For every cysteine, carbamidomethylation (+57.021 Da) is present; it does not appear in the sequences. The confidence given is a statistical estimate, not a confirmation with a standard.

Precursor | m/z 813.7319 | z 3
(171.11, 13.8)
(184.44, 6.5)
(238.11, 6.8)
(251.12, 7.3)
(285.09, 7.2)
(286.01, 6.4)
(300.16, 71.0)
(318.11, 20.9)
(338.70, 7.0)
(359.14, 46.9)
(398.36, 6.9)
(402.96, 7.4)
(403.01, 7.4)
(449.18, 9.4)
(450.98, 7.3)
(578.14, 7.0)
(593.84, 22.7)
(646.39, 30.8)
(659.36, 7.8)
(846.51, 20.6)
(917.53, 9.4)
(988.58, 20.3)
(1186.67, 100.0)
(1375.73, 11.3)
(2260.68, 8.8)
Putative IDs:
#1 LGEMFWDWGMPTAASLIETRK 0.90
Mods: none; Chemical formula: C111H167N27O31S2; Calculated mass: 2438.1763 Da; Intensity explained: 79%; Cleavages seen: 8 of 20; Protein: Isopentenyl-diphosphate delta-isomerase (fni, A0A060HHI3); Residues: 252-272; Protein's organism: Nitrososphaera viennensis; Order not fixed by the main ion series: L1-G2, M4-G9, P11-T12, S15-L16, I17-K21
Explained peaks:
y5 646.39
y7 846.51
y8 917.53
y9 988.58
y11 1186.67
y11++ 593.84
y12++ 659.36
b2 171.11
b3 300.16
int(GEM) 318.11
int(DWG) 359.14
int(FWD) 449.18

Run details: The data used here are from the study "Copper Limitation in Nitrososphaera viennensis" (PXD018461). Sample source (organism): Nitrososphaera viennensis EN76. Experimental condition: strain: EN76; material: cells; treatment: copper limitation (TETA chelator); time: 13 days; extract: TRIzol protein extract. The enzyme used for digestion was trypsin. MS instrument: Q Exactive Plus. Multiply charged fragments may be listed at their singly charged m/z, since the data were charge-deconvoluted.